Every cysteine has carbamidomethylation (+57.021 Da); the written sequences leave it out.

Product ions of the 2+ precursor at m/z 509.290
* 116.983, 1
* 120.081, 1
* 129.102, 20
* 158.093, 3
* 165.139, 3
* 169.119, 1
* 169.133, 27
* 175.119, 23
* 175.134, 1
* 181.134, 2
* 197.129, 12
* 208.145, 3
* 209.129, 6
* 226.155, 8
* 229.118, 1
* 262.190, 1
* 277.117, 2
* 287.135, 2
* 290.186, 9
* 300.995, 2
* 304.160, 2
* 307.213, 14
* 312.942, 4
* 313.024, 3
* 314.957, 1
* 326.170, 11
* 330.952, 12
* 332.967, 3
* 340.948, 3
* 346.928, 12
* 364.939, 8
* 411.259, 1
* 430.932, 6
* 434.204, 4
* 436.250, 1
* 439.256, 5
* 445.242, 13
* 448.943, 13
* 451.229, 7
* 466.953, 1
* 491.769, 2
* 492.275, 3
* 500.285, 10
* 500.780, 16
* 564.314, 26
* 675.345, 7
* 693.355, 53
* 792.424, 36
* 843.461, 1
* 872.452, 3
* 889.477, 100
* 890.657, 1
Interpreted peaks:
175.119 y1
304.160 y2
451.229 y3
564.314 y4
693.355 y5
792.424 y6
889.477 y7
445.242 y7^2
226.155 b2
843.461 b7
158.093 y1-NH3
287.135 y2-NH3
434.204 y3-NH3
675.345 y5-H2O
872.452 y7-NH3
208.145 b2-H2O
209.129 b2-NH3
307.213 b3-H2O
436.250 b4-H2O
500.285 precursor-H2O^2
500.780 precursor-NH3^2
169.133 int PV-CO
197.129 int PV
229.118 int VQ[+0.9840]
277.117 int FE
326.170 int PVQ[+0.9840]
439.256 int PVQ[+0.9840]I
120.081 immonium F
Best hit: KPVQ[+0.9840]IFER
Certainty: high, 99%
Other contenders: none in contention
Modifications: deamidation on Q4
Share of listed intensity explained: 78%
Species: Homo sapiens
Precursor neutral mass: 1016.565 Da

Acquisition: The sample was obtained from Homo sapiens. Proteins were digested with trypsin. Fragmentation mode: HCD.